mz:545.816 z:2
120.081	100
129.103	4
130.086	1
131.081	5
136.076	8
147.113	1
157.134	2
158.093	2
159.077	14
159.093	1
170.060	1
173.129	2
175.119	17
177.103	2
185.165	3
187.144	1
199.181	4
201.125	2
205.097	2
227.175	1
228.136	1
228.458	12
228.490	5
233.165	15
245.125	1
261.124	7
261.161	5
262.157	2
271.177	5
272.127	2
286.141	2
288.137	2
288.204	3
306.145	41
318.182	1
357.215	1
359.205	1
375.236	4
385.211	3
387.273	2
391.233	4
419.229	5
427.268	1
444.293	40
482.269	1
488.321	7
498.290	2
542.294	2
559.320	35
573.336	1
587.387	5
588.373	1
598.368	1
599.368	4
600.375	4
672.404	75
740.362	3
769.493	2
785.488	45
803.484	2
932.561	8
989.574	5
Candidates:
1. ASFIVGIDLR - 0.55
2. ASFVIGIDLR - 0.20
Ion assignments (best match): 175.119 -> y1, 288.204 -> y2, 573.336 -> y5, 672.404 -> y6, 785.488 -> y7, 932.561 -> y8, 159.077 -> b2, 306.145 -> b3, 419.229 -> b4, 158.093 -> y1-NH3, 271.177 -> y2-NH3, 288.137 -> b3-H2O, 131.081 -> a2, 391.233 -> a4, 233.165 -> internal-FI-CO, 261.161 -> internal-FI, 286.141 -> internal-GID, 385.211 -> internal-VGID, 120.081 -> Imm-F

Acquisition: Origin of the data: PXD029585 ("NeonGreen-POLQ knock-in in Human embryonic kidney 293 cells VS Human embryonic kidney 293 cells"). In terms of species, the sample is from Homo sapiens. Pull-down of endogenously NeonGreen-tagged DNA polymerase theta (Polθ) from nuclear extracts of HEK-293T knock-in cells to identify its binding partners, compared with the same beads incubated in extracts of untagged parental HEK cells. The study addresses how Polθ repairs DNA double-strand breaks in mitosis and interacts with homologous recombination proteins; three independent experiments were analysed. Sample conditions: strain: HEK-293T; material: nuclear extract; extract: mNeonGreen-Trap immunoprecipitation. Peptides were generated by digestion with trypsin. Acquired on Orbitrap Exploris 480 with HCD.